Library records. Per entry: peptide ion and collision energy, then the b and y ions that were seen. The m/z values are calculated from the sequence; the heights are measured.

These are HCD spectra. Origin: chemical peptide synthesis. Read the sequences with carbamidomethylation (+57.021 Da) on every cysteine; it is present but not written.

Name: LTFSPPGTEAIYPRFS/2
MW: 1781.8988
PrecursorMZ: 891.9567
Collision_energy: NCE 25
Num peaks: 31
215.139 4 b2
362.207 1 b3
409.219 1 y3
449.239 9 b4
506.272 14 y4
546.292 2 b5
619.314 2 y11++
643.345 1 b6
667.841 100 y12++
669.336 13 y5
700.366 1 b7
711.357 11 y13++
765.901 1 b14++
782.420 2 y6
784.891 4 y14++
801.414 1 b8
835.415 1 y15++
839.435 1 b15++
853.457 2 y7
930.457 1 b9
982.499 2 y8
1001.494 1 b10
1083.547 1 y9
1114.578 3 b11
1140.568 1 y10
1237.621 9 y11
1277.641 3 b12
1334.674 19 y12
1421.706 3 y13
1568.774 1 y14
1669.822 1 y15

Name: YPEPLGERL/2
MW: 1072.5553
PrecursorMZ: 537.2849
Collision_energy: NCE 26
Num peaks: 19
132.102 1 y1
261.123 23 b2
288.203 4 y2
294.179 4 y5++
342.706 18 y6++
390.166 34 b3
407.227 3 y7++
417.246 2 y3
455.753 79 y8++
471.738 2 b8++
474.267 14 y4
487.219 1 b4
587.351 7 y5
600.303 2 b5
657.324 1 b6
684.404 100 y6
786.367 1 b7
813.446 31 y7
910.499 11 y8

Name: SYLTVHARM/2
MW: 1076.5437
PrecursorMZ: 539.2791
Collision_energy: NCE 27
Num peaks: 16
150.058 16 y1
251.103 65 b2
257.631 4 y4++
307.166 6 y5++
357.689 20 y6++
364.187 17 b3
377.197 21 y3
414.231 57 y7++
464.754 11 b8++
495.763 12 y8++
514.255 58 y4
564.303 3 b5
613.324 44 y5
701.362 5 b6
714.372 100 y6
827.456 66 y7

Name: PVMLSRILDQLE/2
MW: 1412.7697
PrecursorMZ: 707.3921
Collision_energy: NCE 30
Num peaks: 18
148.060 42 y1
197.128 100 b2
261.145 55 y2
328.169 39 b3
441.253 7 b4
513.294 18 b9++
577.324 64 b10++
633.866 6 b11++
684.386 14 b6
797.470 15 b7
886.499 8 y7
910.554 37 b8
973.531 26 y8
1025.581 43 b9
1086.615 36 y9
1153.640 58 b10
1217.656 86 y10
1316.724 13 y11